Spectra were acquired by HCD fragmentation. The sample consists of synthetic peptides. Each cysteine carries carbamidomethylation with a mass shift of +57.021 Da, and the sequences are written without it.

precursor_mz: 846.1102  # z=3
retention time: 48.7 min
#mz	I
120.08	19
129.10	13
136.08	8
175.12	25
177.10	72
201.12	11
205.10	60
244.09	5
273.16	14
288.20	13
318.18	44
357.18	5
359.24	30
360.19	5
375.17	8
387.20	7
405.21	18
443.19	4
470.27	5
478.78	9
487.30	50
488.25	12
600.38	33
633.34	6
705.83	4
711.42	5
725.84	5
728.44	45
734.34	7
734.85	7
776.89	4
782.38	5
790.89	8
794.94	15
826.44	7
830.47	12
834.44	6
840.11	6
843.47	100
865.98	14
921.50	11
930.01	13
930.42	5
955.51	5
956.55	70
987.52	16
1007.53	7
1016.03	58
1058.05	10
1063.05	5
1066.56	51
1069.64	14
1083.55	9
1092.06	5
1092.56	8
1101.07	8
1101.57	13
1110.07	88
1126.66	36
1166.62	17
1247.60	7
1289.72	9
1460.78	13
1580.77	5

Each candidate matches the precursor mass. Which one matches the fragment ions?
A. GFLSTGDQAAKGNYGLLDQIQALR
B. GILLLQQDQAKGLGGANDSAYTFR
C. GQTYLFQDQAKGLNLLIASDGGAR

GFLSTGDQAAKGNYGLLDQIQALR, labeled A. Matched b and y ion counts: 30 for A, 1 for B and 2 for C.

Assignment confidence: very high, 99%
Peak annotations: y(7) at 843.47, y(21)^2 at 1110.07, a(2) at 177.10, y(8) at 956.55, b(2) at 205.10, y(19)^2 at 1016.03, y(20)^2 at 1066.56, y(4) at 487.30, y(6) at 728.44, b(3) at 318.18, y(10) at 1126.66, y(5) at 600.38, y(3) at 359.24, y(1) at 175.12, immonium F at 120.08, b(4) at 405.21, y(22)^2 at 1166.62, y(18)^2 at 987.52, y(14)^2 at 794.94, y(16)^2 at 865.98, y(9) at 1069.64, y(13) at 1460.78, y(2) at 288.20, y(17)^2 at 930.01, y(21)-NH3^2 at 1101.57, y(15)^2 at 830.47, b(5)-H2O at 488.25, internal LS at 201.12, y(17)-NH3^2 at 921.50, y(20)-NH3^2 at 1058.05, y(8)^2 at 478.78, y(11) at 1289.72, immonium Y at 136.08, y(21)-H2O^2 at 1101.07, b(16)^2 at 790.89, b(4)-H2O at 387.20, y(19)-NH3^2 at 1007.53, b(13) at 1247.60, y(7)-NH3 at 826.44, b(15)^2+i at 734.85, b(15)^2 at 734.34, p-H2O^3 at 840.11, y(6)-NH3 at 711.42, b(15)-NH3^2 at 725.84, b(10)-H2O at 930.42, internal DQ at 244.09, b(16)-NH3^2 at 782.38, internal LDQ at 357.18, b(16) at 1580.77, y(4)-NH3 at 470.27, b(14)^2 at 705.83